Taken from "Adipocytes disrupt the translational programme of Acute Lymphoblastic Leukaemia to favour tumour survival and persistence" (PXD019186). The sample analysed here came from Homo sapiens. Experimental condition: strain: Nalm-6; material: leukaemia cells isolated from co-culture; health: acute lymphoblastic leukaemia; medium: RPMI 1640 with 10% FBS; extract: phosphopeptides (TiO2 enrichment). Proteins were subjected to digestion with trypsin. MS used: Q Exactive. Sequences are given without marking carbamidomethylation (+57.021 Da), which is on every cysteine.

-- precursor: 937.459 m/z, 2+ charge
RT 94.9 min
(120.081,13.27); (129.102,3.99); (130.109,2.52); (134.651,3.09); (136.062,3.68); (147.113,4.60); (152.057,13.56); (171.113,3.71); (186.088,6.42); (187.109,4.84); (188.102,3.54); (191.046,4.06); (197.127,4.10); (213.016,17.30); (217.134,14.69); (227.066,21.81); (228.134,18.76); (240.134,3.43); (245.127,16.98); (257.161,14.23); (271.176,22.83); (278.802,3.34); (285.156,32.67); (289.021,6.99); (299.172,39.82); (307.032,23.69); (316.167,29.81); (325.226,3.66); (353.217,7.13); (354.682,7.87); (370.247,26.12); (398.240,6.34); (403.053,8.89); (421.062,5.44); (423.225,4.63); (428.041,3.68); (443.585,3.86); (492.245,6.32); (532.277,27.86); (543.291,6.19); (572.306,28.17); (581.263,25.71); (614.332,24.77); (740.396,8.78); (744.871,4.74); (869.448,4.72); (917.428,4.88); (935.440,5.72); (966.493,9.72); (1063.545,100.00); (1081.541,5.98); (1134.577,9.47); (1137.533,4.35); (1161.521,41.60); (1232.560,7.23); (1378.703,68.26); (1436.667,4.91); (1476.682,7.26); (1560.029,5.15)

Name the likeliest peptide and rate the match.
{"LGGAVPFAPPEVS[+79.9663]PEQAK": "very high"}

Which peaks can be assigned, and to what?
  120.081 immonium F
  129.102 y1-H2O
  147.113 y1
  171.113 b2
  186.088 internal-GGA
  197.127 internal-VP
  217.134 internal-PF-CO
  228.134 b3
  245.127 internal-PF
  271.176 a4
  285.156 internal-GGAV
  299.172 b4
  316.167 internal-PFA
  370.247 a5
  398.240 b5
  423.225 internal-PPEV
  532.277 y10-H3PO4²⁺
  572.306 y5
  581.263 y10²⁺
  740.396 y7-H3PO4
  966.493 y9-H3PO4
  1063.545 y10-H3PO4
  1134.577 y11-H3PO4
  1161.521 y10
  1232.560 y11
  1378.703 y13-H3PO4
  1476.682 y13

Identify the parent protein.
Uncharacterized protein FLJ45252 (Q6ZSR9), residues 81 to 98.

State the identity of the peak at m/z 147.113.
The ion y1 accounts for m/z 147.113: the last residue (K), charge 1+.

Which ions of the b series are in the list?
b2, b3, b4 and b5.

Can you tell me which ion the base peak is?
The annotation at m/z 1063.545 is y10-H3PO4, which stands for the last 10 residues (PPEVSPEQAK), charge 1+ after loss of phosphoric acid.